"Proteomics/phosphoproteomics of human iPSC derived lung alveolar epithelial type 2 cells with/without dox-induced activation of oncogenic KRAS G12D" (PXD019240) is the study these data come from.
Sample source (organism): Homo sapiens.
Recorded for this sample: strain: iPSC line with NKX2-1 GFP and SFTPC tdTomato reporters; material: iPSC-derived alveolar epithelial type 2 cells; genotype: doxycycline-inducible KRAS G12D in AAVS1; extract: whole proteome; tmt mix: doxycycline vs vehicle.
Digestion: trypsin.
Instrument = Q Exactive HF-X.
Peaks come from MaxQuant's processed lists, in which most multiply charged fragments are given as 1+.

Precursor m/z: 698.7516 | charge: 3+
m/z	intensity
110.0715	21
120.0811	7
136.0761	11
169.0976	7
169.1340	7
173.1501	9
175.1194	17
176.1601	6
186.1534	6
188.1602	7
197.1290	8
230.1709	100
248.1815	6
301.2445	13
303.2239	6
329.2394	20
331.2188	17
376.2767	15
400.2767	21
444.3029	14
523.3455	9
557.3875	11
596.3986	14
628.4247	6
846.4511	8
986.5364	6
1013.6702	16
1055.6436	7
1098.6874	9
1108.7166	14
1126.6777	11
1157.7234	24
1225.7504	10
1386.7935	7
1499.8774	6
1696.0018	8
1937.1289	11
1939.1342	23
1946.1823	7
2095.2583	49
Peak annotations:
120.0811 F immonium
230.1709 tag ion
303.2239 a1+
331.2188 b1+
376.2767 y1+
444.3029 b2+
523.3455 y2+
557.3875 b3+
628.4247 b4+
986.5364 b7+
1108.7166 y5+
Call: (tmt)-TILAENDEVK(tmt)FK(tmt) (0.99)
Calculated mass: 2093.2341 Da
Precursor error: -0.5 ppm
Share of listed intensity explained: 36%
From protein: Protein Jade-1 (JADE1, Q6IE81)